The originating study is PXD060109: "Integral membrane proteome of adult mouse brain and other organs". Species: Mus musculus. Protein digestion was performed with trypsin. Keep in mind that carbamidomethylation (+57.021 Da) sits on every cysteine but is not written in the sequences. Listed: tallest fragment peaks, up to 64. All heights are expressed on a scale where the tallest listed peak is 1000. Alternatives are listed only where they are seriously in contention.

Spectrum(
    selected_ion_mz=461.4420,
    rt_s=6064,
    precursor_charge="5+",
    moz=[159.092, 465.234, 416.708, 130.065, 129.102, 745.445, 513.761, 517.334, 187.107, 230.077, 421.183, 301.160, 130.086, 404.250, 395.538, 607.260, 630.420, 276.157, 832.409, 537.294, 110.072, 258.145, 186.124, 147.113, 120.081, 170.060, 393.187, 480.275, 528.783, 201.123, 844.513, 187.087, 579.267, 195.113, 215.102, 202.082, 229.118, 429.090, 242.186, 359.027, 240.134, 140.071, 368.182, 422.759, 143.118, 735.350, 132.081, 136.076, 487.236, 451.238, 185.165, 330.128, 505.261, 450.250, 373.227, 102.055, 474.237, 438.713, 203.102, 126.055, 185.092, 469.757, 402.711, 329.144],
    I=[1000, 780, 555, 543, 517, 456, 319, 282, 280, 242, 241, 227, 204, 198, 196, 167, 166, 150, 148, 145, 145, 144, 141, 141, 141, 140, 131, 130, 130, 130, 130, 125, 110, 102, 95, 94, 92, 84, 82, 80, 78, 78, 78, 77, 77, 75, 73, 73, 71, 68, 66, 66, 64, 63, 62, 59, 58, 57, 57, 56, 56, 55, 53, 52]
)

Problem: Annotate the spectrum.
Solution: 102.055 [a1+], 110.072 [immonium H], 129.102 [y1-H2O+], 130.086 [y1-NH3+], 147.113 [y1+], 159.092 [immonium W], 187.107 [int. DV-CO], 195.113 [int. PP], 201.123 [int. DI-CO], 202.082 [int. ND-CO], 203.102 [a2+], 215.102 [int. DV], 229.118 [int. DI], 230.077 [int. ND], 242.186 [int. LK], 258.145 [y2-H2O+], 276.157 [y2+], 329.144 [int. NDV], 330.128 [int. DVD], 368.182 [b6-H2O++], 373.227 [y6++], 404.250 [y3+], 416.708 [b7-H2O++], 421.183 [b4-H2O+], 422.759 [y7++], 465.234 [b8-H2O++], 474.237 [b8++], 480.275 [y8++], 487.236 [b12+++], 513.761 [b9-H2O++], 517.334 [y4+], 528.783 [y9-NH3++], 537.294 [y9++], 607.260 [b5-H2O+], 630.420 [y5+], 735.350 [b6-H2O+], 745.445 [y6+], 832.409 [b7-H2O+], 844.513 [y7+]

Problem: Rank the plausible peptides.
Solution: ETAHWKPPPWNDVDILKEK
Certainty: 0.99